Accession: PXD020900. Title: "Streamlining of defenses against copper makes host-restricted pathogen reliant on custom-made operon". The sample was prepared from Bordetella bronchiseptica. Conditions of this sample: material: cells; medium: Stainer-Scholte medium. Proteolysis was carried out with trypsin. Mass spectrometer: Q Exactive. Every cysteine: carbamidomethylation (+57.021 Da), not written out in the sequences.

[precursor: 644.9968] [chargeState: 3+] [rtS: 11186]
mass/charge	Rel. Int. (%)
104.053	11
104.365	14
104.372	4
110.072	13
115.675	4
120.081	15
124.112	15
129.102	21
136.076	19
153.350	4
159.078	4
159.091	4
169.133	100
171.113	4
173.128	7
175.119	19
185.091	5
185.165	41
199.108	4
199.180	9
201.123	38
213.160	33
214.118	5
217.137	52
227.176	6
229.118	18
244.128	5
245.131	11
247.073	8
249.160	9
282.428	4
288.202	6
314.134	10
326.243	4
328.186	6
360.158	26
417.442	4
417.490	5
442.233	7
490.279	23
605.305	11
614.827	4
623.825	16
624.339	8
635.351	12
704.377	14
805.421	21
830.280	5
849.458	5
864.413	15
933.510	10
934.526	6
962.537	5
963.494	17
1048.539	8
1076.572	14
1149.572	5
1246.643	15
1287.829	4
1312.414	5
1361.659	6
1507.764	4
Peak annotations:
175.119  y(1) +R
490.279  y(4) +ALM
605.305  y(5) +D
704.377  y(6) +V
805.421  y(7) +T
933.510  y(8) +K
1048.539  y(9) +D
1246.643  y(11) +PT
623.825  y(11)^2+
1361.659  y(12) +D
245.131  b(2) +LM
360.158  b(3) +D
614.827  y(11)-H2O^2+
217.137  a(2)
314.134  internal DPT
328.186  internal DIV
104.053  M immonium
Proposed sequence: LMDIVDPTDKTVDALMR (prob. 0.99)
Intensity explained: 33%
Bond coverage: 11 of 16
From protein: Small ribosomal subunit protein uS10 (rpsJ, Q7WRC6)
Protein positions: 73-89
Taxon: Bordetella bronchiseptica
Measured neutral mass: 1931.969 Da
Order not fixed by the main ion series: L1-M2, I4-V5, P7-T8, A14-M16
Probably mixed in: VLIVNDAFELR, 2+, precursor 644.87. Ions: b(2) 213.160, y(2) 288.202, b(3) 326.243, y(5) 635.351, y(7) 864.413, y(9) 1076.572